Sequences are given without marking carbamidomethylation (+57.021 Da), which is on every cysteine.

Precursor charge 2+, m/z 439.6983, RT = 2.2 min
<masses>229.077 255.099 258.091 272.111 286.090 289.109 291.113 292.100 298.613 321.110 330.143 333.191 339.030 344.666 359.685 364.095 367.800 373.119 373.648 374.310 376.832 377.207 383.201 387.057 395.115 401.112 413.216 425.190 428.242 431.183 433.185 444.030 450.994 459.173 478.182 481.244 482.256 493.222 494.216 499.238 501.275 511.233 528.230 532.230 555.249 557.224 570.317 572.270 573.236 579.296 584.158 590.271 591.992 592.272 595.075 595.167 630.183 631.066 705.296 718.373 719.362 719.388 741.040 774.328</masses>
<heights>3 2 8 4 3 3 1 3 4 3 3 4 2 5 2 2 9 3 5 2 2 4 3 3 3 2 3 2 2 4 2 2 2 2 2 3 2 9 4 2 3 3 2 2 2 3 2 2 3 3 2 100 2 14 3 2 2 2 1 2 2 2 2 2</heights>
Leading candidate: CKPCGTR
Chance of being right: 0.90
Other candidates: n/a
Theoretical neutral mass: 877.3898 Da; Error: -8.9 ppm; Matched intensity: 45%; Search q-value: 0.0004; Species: Caulobacter vibrioides
Peak identities: y3 at 333.191 | y4 at 493.222 | y5 at 590.271 | y6 at 718.373 | y6++ at 359.685 | y5-H2O at 572.270 | b2-NH3 at 272.111 | PC internal at 258.091

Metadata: Organism: Caulobacter vibrioides NA1000. The sample: strain: NA1000; material: whole cells. Protein cleavage by trypsin. The instrument in this experiment was timsTOF Pro.